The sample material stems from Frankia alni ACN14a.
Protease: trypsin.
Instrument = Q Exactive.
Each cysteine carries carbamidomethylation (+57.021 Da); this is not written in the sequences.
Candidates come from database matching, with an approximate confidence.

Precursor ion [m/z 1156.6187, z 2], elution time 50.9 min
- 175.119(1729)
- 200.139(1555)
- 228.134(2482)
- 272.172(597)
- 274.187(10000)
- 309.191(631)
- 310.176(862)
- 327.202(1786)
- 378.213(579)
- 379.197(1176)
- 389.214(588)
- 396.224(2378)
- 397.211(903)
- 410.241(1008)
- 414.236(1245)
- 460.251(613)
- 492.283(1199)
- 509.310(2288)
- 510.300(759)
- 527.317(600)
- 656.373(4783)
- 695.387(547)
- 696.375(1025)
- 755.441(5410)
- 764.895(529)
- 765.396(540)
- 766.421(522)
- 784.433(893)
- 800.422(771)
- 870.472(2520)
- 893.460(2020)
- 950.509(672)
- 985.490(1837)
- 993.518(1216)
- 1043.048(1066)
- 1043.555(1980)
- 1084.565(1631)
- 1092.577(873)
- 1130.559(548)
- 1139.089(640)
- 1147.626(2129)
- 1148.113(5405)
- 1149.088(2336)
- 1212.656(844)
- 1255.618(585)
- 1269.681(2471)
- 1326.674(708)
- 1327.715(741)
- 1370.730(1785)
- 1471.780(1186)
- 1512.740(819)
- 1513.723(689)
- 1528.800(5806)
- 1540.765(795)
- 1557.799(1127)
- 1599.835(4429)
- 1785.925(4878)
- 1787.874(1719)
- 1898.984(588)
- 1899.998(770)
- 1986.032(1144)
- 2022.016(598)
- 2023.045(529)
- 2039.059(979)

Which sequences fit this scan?
  QVVSIWAGTTGKVDDVPVADVR	confident, 99%

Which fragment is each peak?
y2 (274.187); y15 (1528.800); y7 (755.441); prec-NH3++ (1148.113); y17 (1785.925); y6 (656.373); y16 (1599.835); y8 (870.472); b2 (228.134); y12 (1269.681); b4-H2O (396.224); b5-H2O (509.310); prec-H2O++ (1147.626); y17++ (893.460); b10 (1043.555); y9 (985.490); b3 (327.202); y13 (1370.730); y1 (175.119); y10 (1084.565); a2 (200.139); b4 (414.236); y19++ (993.518); y14 (1471.780); y19 (1986.032); b15 (1557.799); y20++ (1043.048); b6-NH3 (696.375); b20 (2039.059); b4-NH3 (397.211); b7 (784.433); y21++ (1092.577); b3-NH3 (310.176); y11 (1212.656); b15-NH3 (1540.765); y16++ (800.422); y18 isotope (1899.998); b5-NH3 (510.300); b3-H2O (309.191); y4 (460.251); b5 (527.317); b20-NH3 (2022.016); y3 (389.214); y18 (1898.984); b6-H2O (695.387); y15++ isotope (765.396); y15++ (764.895); b7-H2O (766.421)

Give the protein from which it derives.
ATP synthase subunit alpha (atpA, Q0RDB2), residues 445 to 466.

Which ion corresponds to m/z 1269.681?
That's y12 at m/z 1269.681, in other words the last 12 residues (GKVDDVPVADVR), charge 1+.

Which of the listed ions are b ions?
b2, b3, b4, b5, b7, b10, b15 and b20.

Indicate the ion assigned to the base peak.
Ion: y2. m/z: 274.187. Corresponds to the last 2 residues (VR), charge 1+.